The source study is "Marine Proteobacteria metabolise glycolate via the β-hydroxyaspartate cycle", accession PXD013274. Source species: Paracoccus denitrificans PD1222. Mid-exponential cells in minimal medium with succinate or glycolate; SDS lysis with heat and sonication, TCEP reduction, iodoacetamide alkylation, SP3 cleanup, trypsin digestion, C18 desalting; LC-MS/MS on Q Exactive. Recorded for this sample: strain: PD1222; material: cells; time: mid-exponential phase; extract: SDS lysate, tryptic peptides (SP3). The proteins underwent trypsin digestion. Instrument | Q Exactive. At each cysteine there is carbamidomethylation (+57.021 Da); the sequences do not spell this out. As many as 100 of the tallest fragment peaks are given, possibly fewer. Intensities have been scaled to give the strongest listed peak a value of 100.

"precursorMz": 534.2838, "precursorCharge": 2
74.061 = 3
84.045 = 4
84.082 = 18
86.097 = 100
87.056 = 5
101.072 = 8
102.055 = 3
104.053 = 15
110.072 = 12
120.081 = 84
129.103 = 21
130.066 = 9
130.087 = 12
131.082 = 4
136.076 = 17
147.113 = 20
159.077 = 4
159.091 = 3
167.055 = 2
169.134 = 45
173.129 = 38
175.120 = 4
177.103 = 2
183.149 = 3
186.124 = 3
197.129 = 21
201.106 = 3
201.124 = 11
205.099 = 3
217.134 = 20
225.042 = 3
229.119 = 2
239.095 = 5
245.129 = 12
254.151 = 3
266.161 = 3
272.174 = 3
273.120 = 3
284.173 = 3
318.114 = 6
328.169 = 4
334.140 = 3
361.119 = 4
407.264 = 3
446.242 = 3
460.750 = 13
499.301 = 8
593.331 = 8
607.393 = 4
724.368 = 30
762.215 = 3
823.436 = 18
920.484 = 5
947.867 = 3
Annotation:
ion	m/z
y1	147.11
y3	407.26
y5	593.33
y6	724.37
y7	823.44
y8	920.48
y8^2	460.75
b2	245.13
y1-H2O	129.10
y1-NH3	130.09
a2	217.13
internal PV-CO	169.13
internal PV	197.13
internal MAD	318.11
internal PVM	328.17
internal ADF	334.14
imm. K-NH3	84.08
imm. L/I	86.10
imm. M	104.05
imm. F	120.08
Interpretation: FPVMADFLK (99%)
Mods: none
Formula: C52H78N10O12S
Error: +0.8 ppm
Matched intensity: 71%
Backbone bonds with an ion: 6 of 8
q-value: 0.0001
Source protein: Amino acid adenylation domain (Pden_0838, A1B0A6)
Position in protein: 1480-1488
Protein's organism: Paracoccus denitrificans
Order not shown by the fragments: A5-D6, F7-L8